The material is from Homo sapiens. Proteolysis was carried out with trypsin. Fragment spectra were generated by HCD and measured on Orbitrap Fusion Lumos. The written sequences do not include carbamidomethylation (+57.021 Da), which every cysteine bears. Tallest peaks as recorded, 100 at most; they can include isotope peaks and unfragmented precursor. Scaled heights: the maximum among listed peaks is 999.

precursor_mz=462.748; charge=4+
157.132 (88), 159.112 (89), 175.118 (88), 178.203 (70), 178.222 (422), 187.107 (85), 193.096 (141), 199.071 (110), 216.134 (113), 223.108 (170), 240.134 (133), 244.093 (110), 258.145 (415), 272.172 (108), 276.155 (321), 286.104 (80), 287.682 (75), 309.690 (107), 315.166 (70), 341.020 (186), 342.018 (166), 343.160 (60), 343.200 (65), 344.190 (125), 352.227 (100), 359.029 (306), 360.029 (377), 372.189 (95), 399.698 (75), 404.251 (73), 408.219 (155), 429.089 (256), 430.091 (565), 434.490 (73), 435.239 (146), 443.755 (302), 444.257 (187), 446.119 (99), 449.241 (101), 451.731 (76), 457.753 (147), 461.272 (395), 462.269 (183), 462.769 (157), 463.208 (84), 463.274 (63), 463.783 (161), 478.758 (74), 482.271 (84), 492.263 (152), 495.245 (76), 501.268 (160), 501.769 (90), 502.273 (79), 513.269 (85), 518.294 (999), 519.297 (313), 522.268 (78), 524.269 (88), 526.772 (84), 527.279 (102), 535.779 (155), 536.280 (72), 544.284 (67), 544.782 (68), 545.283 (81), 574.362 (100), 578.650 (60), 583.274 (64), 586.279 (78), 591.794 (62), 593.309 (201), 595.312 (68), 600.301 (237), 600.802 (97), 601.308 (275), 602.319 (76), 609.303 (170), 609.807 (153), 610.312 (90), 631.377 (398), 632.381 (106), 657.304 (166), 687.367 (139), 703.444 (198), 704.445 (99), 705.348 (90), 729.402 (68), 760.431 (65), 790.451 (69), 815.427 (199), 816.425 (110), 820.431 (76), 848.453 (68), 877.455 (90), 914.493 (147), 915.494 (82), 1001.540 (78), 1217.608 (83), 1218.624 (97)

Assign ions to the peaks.
216.13,b2+
258.15,y2-H2O+
276.16,y2+
315.17,internal-QVS
343.16,internal-DQV
344.19,b6++
399.70,b7-NH3++
408.22,b7++
449.24,b8-NH3++
457.75,b8++
492.26,b9-H2O++
501.27,b9++
501.77,b9++ iso1
502.27,b9++ iso2
518.29,y3+
519.30,y3+ iso1
535.78,b10-H2O++
536.28,b10-H2O++ iso1
544.78,b10++
545.28,b10++ iso1
600.30,b11-H2O++
600.80,b11-H2O++ iso1
609.30,b11++
609.81,b11++ iso1
610.31,b11++ iso2
631.38,y4+
632.38,y4+ iso1
687.37,b6+
760.43,y5+
815.43,b7+
816.43,b7+ iso1
914.49,b8+
915.49,b8+ iso1
1001.54,b9+
1217.61,b11+

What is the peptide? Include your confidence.
SKDKLDQVSSEIK[GG]EK - firm, 99%

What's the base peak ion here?
m/z 518.294 is assigned as y3+, that is, the last 3 residues (KEK), charge 1+.

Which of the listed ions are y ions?
y2, y3, y4 and y5.